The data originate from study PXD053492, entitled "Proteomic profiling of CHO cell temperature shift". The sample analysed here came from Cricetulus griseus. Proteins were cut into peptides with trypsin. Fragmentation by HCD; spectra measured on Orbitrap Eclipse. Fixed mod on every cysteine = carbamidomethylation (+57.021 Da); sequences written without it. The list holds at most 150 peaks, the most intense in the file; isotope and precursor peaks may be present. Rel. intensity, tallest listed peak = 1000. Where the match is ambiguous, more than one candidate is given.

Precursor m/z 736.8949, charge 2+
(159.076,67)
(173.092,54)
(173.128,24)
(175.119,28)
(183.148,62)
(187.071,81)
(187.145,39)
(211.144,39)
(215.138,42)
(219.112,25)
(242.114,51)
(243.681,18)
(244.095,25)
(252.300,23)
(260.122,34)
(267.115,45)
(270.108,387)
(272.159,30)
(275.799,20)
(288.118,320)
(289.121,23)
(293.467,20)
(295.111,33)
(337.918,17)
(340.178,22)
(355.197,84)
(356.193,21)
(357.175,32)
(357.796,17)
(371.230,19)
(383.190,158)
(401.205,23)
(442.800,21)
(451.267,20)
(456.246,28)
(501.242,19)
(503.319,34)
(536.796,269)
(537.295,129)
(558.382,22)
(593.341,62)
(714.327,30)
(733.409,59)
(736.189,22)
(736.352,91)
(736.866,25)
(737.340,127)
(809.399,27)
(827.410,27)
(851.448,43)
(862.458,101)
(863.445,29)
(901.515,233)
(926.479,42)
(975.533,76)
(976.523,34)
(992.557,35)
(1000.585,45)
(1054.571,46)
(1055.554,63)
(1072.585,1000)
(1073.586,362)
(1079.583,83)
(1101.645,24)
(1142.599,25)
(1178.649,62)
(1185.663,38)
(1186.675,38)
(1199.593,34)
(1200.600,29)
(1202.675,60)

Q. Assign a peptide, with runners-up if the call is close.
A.
* DATLPLETEGSLVK - secure

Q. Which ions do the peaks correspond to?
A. a2 (159.076), int AT (173.092), int LP-CO (183.148), b2 (187.071), int TL-CO (187.145), int LP (211.144), int TL (215.138), a3 (260.122), b3-H2O (270.108), b3 (288.118), b3 isotope (289.121), b4-H2O (383.190), b4 (401.205), y5 (503.319), y10^2+ (536.796), y10^2+ isotope (537.295), y11^2+ (593.341), y7 (733.409), y8 (862.458), y9 (975.533), y10-H2O (1054.571), y10-NH3 (1055.554), y10 (1072.585), y10 isotope (1073.586), y11 (1185.663), y11 isotope (1186.675)

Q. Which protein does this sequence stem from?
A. Microtubule-associated protein (I79_011286, G3HKQ7), residues 315 to 328 (shared; other genes: 2).

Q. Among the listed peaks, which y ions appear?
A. y5, y7, y8, y9, y10 and y11.

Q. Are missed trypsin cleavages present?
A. Missed cleavages: none.